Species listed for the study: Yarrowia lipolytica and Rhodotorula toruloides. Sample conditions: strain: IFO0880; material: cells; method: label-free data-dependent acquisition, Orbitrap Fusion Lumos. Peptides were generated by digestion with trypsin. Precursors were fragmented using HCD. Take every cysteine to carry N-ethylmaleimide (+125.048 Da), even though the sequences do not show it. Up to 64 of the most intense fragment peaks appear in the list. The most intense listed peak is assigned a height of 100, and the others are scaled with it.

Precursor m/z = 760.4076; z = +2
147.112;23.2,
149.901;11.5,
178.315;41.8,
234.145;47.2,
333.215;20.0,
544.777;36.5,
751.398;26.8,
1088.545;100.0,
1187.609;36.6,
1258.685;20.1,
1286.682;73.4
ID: GLVRPYSAEDVVSK
Certainty: 90%
Runners-up: none
Modified residues: none
Explained intensity: 88%
Peak annotations: y1 at 147.112, y2 at 234.145, y3 at 333.215, b10 at 1088.545, b10(2+) at 544.777, b11 at 1187.609, b12 at 1286.682, a12 at 1258.685, prec-H2O(2+) at 751.398